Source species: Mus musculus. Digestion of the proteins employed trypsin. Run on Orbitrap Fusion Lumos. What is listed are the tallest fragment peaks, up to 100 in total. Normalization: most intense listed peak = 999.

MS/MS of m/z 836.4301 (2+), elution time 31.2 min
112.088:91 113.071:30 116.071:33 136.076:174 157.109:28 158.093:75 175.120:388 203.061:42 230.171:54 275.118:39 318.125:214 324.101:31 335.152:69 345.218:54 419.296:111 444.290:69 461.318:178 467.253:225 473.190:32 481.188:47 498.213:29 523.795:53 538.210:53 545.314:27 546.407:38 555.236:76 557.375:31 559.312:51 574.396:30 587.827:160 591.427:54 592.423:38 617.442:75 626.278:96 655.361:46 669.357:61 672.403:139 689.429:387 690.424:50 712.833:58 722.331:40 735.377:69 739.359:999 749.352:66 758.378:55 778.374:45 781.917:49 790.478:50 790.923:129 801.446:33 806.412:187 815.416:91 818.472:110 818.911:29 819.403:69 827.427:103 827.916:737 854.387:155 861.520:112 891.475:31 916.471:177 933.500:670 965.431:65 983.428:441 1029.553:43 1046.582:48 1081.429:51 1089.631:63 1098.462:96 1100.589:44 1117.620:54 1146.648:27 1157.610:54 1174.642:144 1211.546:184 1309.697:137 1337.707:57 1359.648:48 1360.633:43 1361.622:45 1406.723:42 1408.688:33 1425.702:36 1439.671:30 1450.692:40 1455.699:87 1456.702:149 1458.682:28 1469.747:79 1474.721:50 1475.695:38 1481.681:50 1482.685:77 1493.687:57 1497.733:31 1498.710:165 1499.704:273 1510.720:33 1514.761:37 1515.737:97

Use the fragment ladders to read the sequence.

With a charge of 2+, the precursor at m/z 836.4301 amounts to 1670.846 Da as a neutral molecule.

From a start of water plus a proton (19.018), the y ions read from the C-terminal end:
y1 175.120: +156.102 = R
y2 335.152: +160.032 = C(+57.02)
y3 498.213: +163.061 = Y
y4 555.236: +57.023 = G
y5 626.278: +71.042 = A
y6 739.359: +113.081 = L/I
y7 854.387: +115.028 = D
y8 983.428: +129.041 = E
y9 1098.462: +115.034 = D
y10 1211.546: +113.084 = L/I
Final y -> MH+: 460.31 = R with the terminal +304.21

The b ladder begins at 1.007 (a proton) and is read from the N-terminus:
b1 461.318: +460.311 = R with the terminal +304.21
b3 689.429: +228.111 = a gap, perhaps D + L/I, or E + V, or M + P
b4 818.472: +129.043 = E
b5 933.500: +115.028 = D
b6 1046.582: +113.082 = L/I
b7 1117.620: +71.038 = A
b8 1174.642: +57.022 = G
b9 1337.707: +163.065 = Y
b10 1497.733: +160.026 = C(+57.02)
Subtracting water and the last b ion from MH+: 156.11 = R

The match is the peptide (tmtpro)-RLDEDLAGYC(cam)R. Its calculated mass is 1670.837 Da. Telling L from I takes more than these masses.

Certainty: 99%
Peaks accounted for:
112.088 immonium R-NH3
136.076 immonium Y
157.109 y1-H2O
158.093 y1-NH3
175.120 y1
318.125 y2-NH3
324.101 internal YC(cam)
335.152 y2
461.318 b1
467.253 b5++
473.190 internal LDED
481.188 y3-NH3
498.213 y3
523.795 b6++
538.210 y4-NH3
546.407 a2
555.236 y4
557.375 b2-NH3
559.312 b7++
587.827 b8++
626.278 y5
669.357 b9++
672.403 b3-NH3
689.429 b3
722.331 y6-NH3
739.359 y6
790.478 a4
801.446 b4-NH3
818.472 b4
827.427 p-H2O++
827.916 p-NH3++
854.387 y7
916.471 b5-NH3
933.500 b5
983.428 y8
1029.553 b6-NH3
1046.582 b6
1081.429 y9-NH3
1089.631 a7
1098.462 y9
1100.589 b7-NH3
1117.620 b7
1146.648 a8
1157.610 b8-NH3
1174.642 b8
1211.546 y10
1337.707 b9
1469.747 a10
1497.733 b10